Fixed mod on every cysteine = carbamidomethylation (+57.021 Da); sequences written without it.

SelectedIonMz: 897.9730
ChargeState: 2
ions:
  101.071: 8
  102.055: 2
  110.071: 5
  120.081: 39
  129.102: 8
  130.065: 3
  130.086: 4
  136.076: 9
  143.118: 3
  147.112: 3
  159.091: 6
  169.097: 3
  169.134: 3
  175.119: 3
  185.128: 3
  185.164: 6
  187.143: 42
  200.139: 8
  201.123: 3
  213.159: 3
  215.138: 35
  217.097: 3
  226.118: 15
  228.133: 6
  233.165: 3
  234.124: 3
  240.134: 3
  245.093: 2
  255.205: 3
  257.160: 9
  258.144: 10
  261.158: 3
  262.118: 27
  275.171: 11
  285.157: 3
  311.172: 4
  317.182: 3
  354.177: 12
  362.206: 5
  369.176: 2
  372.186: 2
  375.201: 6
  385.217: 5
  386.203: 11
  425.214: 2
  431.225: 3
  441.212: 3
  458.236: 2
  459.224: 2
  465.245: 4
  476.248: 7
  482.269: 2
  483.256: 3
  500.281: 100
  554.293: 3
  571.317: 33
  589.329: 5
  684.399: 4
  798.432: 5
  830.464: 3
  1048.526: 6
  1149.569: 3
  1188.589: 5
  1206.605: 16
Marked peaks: y1 147.112; y2 275.171; y4 500.281; y5 571.317; y6 684.399; y11 1206.605; b2 215.138; b3 362.206; b4 476.248; b5 589.329; y1-H2O 129.102; y1-NH3 130.086; y2-H2O 257.160; y2-NH3 258.144; y3-H2O 385.217; y3-NH3 386.203; y4-H2O 482.269; y4-NH3 483.256; y5-NH3 554.293; y11-H2O 1188.589; b4-H2O 458.236; b4-NH3 459.224; a2 187.143; AP internal 169.097; IA internal 185.128; NL-CO internal 200.139; PQ internal 226.118; NL internal 228.133; LF-CO internal 233.165; FN-CO internal 234.124; LF internal 261.158; FN internal 262.118; PQQ internal 354.177; LFN internal 375.201; APQQ internal 425.214; imm Q 101.071; imm F 120.081; imm Y 136.076
What it could be:
  TLFNLGTSYNIAPQQK: 0.99
Mass error: +0.1 ppm; Cleavages seen: 9 of 15; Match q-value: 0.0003; Order not fixed by the main ion series: T1-L2, G6-N10, P13-Q14

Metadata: Proteins were cut into peptides with trypsin. The instrument used was Q Exactive. The software merged each recognised isotope cluster into one peak at charge 1.